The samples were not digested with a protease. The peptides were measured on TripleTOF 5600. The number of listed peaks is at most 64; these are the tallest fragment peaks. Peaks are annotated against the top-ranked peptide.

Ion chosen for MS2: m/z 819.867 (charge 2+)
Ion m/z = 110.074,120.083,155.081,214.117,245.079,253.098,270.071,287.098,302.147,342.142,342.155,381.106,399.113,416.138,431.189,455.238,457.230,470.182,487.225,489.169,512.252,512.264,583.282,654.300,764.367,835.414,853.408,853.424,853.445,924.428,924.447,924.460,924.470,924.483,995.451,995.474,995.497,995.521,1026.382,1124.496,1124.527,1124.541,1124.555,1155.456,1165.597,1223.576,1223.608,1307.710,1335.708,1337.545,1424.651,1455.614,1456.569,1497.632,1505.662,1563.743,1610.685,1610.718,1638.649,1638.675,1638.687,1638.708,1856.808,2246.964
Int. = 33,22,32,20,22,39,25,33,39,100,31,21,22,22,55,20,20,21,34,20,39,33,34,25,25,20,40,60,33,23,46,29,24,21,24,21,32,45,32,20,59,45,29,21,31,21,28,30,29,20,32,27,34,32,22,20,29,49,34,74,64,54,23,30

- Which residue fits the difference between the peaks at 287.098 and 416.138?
  The gap equals 129.040 and corresponds to glutamate (E), which has a residue mass of 129.043.

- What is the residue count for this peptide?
  17 residues in total.

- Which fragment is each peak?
  110.074 imm H | 214.117 int AAA | 270.071 b3-NH3 | 287.098 b3 | 342.142 y3 | 399.113 b4-NH3 | 416.138 b4 | 512.252 y5 | 583.282 y6 | 764.367 y8-H2O | 835.414 y9-H2O | 853.424 y9 | 924.447 y10 | 995.497 y11 | 1124.527 y12 | 1223.608 y13

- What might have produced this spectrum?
  - GNDEVEAAAQAAGIHDA: 99%

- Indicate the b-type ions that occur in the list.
  b3 and b4.

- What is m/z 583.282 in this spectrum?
  mz=583.282; ion=y6; description=the last 6 residues (AGIHDA), charge 1+

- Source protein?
  ATP-binding cassette sub-family B member 6 (ABCB6, Q9NP58), residues 692 to 708.